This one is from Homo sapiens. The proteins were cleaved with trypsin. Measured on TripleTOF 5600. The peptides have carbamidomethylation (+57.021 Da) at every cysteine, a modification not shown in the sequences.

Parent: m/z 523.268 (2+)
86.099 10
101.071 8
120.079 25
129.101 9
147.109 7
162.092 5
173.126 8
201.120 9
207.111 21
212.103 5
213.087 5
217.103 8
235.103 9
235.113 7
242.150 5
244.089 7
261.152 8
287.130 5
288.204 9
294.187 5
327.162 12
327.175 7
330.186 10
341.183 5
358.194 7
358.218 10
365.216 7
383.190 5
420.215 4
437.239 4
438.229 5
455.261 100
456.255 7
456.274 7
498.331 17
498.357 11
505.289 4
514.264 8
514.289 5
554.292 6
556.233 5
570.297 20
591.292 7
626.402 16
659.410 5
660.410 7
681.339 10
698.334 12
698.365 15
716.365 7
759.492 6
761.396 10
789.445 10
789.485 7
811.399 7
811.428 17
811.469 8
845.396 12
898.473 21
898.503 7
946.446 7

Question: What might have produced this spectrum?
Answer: FSLQDPPNK - very strong

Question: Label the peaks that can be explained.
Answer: 455.26 -> y4, 120.08 -> imm(F), 207.11 -> a2, 898.47 -> y8, 570.30 -> y5, 811.43 -> y7, 698.33 -> y6, 86.10 -> imm(L/I), 330.19 -> b3-18, 129.10 -> y1-18, 101.07 -> imm(Q), 261.15 -> y2, 514.26 -> parent-18^2, 212.10 -> int(PN), 242.15 -> int(LQ), 341.18 -> y3-17, 213.09 -> int(DP), 438.23 -> y4-17

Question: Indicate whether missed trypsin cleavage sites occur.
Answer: No.

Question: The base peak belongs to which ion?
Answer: At m/z 455.261 the ion is y4, which denotes the last 4 residues (PPNK), charge 1+.

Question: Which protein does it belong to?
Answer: UDP-glucose 6-dehydrogenase (UGDH, O60701), residues 482 to 490.

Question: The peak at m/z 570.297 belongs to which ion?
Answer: For m/z 570.297, the assignment is y5: the last 5 residues (DPPNK), charge 1+.